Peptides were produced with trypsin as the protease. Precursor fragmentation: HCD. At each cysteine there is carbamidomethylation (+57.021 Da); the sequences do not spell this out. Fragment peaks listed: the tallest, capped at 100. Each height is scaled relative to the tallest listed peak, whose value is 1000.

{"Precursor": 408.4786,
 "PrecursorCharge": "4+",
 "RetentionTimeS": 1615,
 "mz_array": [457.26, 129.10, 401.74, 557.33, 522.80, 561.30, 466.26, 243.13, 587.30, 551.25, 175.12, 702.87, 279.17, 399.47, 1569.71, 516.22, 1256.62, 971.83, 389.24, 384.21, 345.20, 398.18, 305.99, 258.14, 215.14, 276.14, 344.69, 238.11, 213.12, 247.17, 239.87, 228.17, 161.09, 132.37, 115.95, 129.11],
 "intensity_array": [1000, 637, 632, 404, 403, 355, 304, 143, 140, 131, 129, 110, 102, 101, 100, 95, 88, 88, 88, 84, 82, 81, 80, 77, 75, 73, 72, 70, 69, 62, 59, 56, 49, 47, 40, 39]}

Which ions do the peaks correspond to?
y1 +R at 175.12; y4 +EKE at 561.30; y5(2+) +K at 345.20; y6(2+) +L at 401.74; y7(2+) +E at 466.26; y8(2+) +L at 522.80; b2 +VK at 228.17; b5 +ETE at 587.30; y7-H2O(2+) at 457.26; internal EL-CO at 215.14; internal EL at 243.13; internal KE at 258.14

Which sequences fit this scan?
{"VKETELELKEKER": 0.99}

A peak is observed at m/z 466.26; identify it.
The peak at m/z 466.26 belongs to y7(2+), i.e. the last 7 residues (ELKEKER), charge 2+.

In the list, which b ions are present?
b2 and b5.